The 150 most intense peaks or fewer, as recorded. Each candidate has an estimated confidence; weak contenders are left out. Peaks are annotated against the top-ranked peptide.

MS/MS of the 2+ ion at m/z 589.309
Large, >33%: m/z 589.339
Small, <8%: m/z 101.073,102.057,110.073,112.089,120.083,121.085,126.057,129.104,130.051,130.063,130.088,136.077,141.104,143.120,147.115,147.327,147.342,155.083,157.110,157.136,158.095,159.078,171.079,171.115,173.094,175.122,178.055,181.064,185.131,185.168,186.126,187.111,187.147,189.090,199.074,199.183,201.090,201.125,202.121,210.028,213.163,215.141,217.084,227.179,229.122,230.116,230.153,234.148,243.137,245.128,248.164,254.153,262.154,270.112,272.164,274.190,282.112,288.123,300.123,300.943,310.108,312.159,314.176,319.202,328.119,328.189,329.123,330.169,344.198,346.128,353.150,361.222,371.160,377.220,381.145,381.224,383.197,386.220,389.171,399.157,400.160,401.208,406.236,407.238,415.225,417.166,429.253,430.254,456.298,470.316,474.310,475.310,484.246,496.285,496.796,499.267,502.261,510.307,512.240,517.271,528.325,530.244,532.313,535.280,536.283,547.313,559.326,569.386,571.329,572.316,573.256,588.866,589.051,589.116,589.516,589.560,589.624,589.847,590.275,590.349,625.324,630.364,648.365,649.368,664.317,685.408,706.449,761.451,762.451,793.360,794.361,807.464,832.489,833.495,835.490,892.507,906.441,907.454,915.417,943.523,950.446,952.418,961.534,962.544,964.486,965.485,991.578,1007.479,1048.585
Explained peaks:
a1: 102.057
y1-H2O: 129.104
y1-NH3: 130.088
y1: 147.115
a2: 189.090
b2-H2O: 199.074
b2: 217.084
y2-H2O: 230.153
y2: 248.164
internal SEA-H2O: 270.112
internal SEA: 288.123
internal IES-H2O: 312.159
internal EAL: 314.176
y3: 319.202
b3-H2O: 328.119
b3-H2O isotope: 329.123
internal IES: 330.169
b3: 346.128
a4: 389.171
b4-H2O: 399.157
b4-H2O isotope: 400.160
internal SEAL: 401.208
y4: 406.236
y4 isotope: 407.238
b4: 417.166
b5-H2O: 512.240
y5-H2O: 517.271
y5: 535.280
y5 isotope: 536.283
b6-H2O: 625.324
y6: 648.365
y6 isotope: 649.368
y7: 761.451
y7 isotope: 762.451
y8: 832.489
y8 isotope: 833.495
y9-H2O: 943.523
y9: 961.534
y9 isotope: 962.544
Candidate sequences:
- ESEALIESATK (confidence 99%)
Elemental formula: C49H84N12O21 | Intensity explained: 16% | Bonds covered: 9 of 10
Another precursor seems to contribute: VATIEYDPNR, 2+, precursor 589.30. Ions: b2 171.115, y1 175.122, b3 272.164, y3 386.220, y5 664.317, y6 793.360, y7 906.441

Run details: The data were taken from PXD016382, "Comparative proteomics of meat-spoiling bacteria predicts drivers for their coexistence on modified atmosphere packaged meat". The sample: material: bacterial cells; medium: meat simulation medium; time: exponential growth phase. Protein cleavage by trypsin. Spectra were acquired by HCD fragmentation; the instrument was Q Exactive HF-X.